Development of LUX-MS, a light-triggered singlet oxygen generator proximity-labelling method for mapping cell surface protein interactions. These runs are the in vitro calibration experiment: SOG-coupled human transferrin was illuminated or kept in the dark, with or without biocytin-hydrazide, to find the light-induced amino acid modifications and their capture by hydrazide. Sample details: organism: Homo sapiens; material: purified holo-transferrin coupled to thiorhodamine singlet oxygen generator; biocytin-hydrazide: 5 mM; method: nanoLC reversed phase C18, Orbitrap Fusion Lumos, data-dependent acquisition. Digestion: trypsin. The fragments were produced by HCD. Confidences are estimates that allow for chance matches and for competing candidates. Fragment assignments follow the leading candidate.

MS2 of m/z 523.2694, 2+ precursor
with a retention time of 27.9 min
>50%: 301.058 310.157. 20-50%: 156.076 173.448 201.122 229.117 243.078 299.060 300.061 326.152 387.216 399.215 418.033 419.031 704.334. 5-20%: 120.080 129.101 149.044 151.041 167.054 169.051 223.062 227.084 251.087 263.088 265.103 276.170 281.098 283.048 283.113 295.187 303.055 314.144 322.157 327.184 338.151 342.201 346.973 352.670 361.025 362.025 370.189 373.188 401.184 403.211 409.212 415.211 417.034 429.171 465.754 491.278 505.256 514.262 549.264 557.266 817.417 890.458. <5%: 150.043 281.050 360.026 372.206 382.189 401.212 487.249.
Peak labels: 156.076 y1 +H; 314.144 y3 +SA; 429.171 y4 +D; 557.266 y5 +K; 704.334 y6 +F; 352.670 y6^2; 817.417 y7 +L; 409.212 y7^2; 465.754 y8^2 +L; 229.117 b2 +DL; 342.201 b3 +L; 890.458 b8; 401.212 b7-18^2; 201.122 a2; 514.262 prec-18^2; 120.080 Imm-F
Call: DLLFKDSAH
ID confidence: confident
Close rivals: none
Modified residues: none; Theoretical neutral mass: 1044.5240 Da; Precursor mass error: +0.2 ppm; Matched intensity: 27%; Cleavages seen: 7 of 8; Observed mass: 1044.524 Da; Termini: one end was not made by the enzyme; Order not shown by the fragments: S7-A8